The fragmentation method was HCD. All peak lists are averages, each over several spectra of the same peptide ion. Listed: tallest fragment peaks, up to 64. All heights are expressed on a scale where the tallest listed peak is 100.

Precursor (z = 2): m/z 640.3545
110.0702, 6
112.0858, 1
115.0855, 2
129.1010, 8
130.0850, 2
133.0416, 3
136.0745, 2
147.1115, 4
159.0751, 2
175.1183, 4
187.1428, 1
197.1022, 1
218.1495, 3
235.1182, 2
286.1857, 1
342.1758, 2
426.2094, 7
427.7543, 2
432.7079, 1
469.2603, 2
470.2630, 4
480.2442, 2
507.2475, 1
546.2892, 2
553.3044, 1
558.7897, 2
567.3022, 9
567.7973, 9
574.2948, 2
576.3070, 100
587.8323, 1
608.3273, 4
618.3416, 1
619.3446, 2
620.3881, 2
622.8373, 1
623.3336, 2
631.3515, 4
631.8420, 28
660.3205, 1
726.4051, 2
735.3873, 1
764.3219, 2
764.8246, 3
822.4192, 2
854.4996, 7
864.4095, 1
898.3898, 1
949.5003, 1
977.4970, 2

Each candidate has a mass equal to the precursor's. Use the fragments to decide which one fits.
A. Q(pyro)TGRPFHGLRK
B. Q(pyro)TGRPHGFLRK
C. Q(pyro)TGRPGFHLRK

Select B (Q(pyro)TGRPHGFLRK).

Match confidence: high
Annotation: 110.0702 -> imm. H, 112.0858 -> imm. R-NH3, 129.1010 -> y1-H2O, 130.0850 -> y1-NH3, 147.1115 -> y1, 159.0751 -> int(TG), 235.1182 -> int(PH), 286.1857 -> y2-NH3, 426.2094 -> b4, 427.7543 -> y7++, 432.7079 -> b8++, 480.2442 -> b9-H2O++, 558.7897 -> b10-NH3++, 567.3022 -> b10++, 567.7973 -> b10++ iso1, 620.3881 -> y5, 631.3515 -> precursor-H2O++, 631.8420 -> precursor-NH3++, 660.3205 -> b6, 854.4996 -> y7, 864.4095 -> b8, 949.5003 -> a9, 977.4970 -> b9